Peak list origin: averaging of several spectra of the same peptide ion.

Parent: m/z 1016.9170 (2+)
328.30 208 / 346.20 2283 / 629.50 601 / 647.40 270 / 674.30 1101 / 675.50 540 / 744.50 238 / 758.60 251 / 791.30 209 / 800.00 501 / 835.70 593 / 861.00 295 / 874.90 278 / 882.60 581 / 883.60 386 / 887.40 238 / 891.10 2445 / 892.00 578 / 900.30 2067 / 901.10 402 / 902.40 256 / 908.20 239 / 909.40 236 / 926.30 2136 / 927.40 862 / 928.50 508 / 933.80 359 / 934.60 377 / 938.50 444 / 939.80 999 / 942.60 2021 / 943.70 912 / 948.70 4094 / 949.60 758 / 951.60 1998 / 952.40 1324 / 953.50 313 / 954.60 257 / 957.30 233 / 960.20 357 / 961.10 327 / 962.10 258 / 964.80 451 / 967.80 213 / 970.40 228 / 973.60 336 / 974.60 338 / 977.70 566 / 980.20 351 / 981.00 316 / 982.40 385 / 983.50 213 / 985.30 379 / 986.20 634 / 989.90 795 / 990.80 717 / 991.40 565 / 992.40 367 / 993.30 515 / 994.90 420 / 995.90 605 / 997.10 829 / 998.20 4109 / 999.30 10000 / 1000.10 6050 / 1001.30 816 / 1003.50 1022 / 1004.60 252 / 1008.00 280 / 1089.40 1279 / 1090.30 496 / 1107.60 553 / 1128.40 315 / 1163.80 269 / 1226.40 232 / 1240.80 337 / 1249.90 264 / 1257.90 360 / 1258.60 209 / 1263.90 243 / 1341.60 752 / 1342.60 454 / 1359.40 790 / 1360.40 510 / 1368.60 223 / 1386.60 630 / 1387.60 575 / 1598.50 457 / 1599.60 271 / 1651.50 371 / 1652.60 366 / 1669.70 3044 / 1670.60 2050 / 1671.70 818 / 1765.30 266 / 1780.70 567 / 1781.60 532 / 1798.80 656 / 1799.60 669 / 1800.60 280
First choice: HPEAPDEESDHDYQNHI
Conf.: 99%
Cleavages seen: 9 of 16
Source protein: Low affinity immunoglobulin gamma Fc region receptor II (Fcgr2, Q63203)
Order not shown by the fragments: P5-D6, S9-D10, H11-D12, Y13-H16
Matched peaks: {"948.70": "y16 2+", "1669.70": "y14", "891.10": "y15-H2O 2+", "346.20": "b3-H2O", "926.30": "y7", "900.30": "y15 2+", "1670.60": "y14 13C", "951.60": "b16 2+", "1089.40": "b10-H2O", "674.30": "y5", "939.80": "y16-H2O 2+ or y16-NH3 2+", "927.40": "y7 13C", "1359.40": "b12", "1798.80": "y15", "1386.60": "y11", "1387.60": "y11 13C", "1780.70": "y15-H2O", "1360.40": "b12 13C", "1090.30": "b10-H2O 13C", "1598.50": "y13", "1128.40": "y9", "1599.60": "y13 13C", "647.40": "b6", "887.40": "b8-H2O", "1226.40": "b11-H2O", "1368.60": "y11-H2O"}

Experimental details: Sample organism: Rattus norvegicus. Which fragmentation method? CID. Fragment tolerance: 0.5 m/z.